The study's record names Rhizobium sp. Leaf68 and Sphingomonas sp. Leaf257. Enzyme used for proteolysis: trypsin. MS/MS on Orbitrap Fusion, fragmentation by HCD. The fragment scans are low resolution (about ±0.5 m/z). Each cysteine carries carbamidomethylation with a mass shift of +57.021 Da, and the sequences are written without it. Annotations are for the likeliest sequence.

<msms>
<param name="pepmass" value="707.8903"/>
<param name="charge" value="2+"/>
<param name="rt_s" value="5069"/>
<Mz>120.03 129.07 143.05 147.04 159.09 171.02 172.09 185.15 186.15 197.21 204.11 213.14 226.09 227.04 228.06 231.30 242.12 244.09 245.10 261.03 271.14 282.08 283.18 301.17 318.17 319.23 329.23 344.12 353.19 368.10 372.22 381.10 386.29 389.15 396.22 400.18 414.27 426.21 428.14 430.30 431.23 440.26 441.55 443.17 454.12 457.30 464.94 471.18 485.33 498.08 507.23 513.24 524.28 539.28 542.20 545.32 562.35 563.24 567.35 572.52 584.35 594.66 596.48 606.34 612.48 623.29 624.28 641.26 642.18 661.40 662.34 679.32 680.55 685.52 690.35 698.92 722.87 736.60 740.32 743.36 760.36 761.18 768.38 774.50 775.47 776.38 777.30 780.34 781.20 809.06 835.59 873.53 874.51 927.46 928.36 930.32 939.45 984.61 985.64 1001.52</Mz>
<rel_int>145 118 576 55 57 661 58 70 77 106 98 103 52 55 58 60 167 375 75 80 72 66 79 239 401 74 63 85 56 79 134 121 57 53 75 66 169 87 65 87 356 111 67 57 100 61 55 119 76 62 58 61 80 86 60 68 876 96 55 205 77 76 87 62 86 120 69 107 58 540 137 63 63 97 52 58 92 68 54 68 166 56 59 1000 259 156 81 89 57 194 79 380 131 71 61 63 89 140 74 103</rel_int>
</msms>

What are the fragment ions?
y1 at 147.04, y2 at 204.11, y3 at 318.17, y4 at 431.23, y5 at 562.35, y6 at 661.40, y7 at 774.50, y8 at 873.53, y9 at 1001.52, b2 at 171.02, b3 at 242.12, b6 at 542.20, b7 at 641.26, y1-H2O at 129.07, y2-H2O at 186.15, y3-NH3 at 301.17, y5-NH3 at 545.32, b5-H2O at 396.22, b6-H2O at 524.28, b7-H2O at 623.29, a2 at 143.05, a4 at 271.14, a5 at 386.29, b5 or y4-NH3 at 414.27, b10 or y9-NH3 at 984.61, y5 13C at 563.24, b7 13C at 642.18, y6 13C at 662.34, y7 13C at 775.47, y8 13C at 874.51

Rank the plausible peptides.
GLAGDQVLVMLNGK
Assignment confidence: firm
Could also be: -

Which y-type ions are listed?
y1, y2, y3, y4, y5, y6, y7, y8 and y9.